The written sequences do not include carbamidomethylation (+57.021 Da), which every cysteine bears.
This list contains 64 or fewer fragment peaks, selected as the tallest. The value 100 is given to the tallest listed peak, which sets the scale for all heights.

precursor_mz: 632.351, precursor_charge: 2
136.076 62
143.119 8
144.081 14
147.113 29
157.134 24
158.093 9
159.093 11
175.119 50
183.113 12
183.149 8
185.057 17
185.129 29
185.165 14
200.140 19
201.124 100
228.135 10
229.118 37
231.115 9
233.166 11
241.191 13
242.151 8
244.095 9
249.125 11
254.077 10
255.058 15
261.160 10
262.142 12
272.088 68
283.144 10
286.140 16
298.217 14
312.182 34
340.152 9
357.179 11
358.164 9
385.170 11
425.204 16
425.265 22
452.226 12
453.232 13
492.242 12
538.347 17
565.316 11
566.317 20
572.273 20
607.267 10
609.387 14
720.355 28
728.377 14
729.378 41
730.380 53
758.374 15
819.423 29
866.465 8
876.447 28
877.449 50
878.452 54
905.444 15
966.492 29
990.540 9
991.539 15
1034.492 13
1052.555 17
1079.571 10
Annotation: 157.134 a2; 158.093 y1-NH3; 175.119 y1; 185.129 b2; 298.217 b3; 492.242 y4; 607.267 y5; 720.355 y6; 819.423 y7; 966.492 y8; 1079.571 y9
Peptide: ALLFVLDSETR
Probability correct: 99%
Runners-up: none
Modified residues: none
Backbone bonds with an ion: 7 of 10
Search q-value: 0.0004
Order taken from the database: A1-L2, S8-T10

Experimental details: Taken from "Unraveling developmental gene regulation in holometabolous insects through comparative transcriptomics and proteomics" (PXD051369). The sample comes from Bombyx mori. The digestion used trypsin. Mass spectrometer Orbitrap Exploris 480, fragmentation HCD.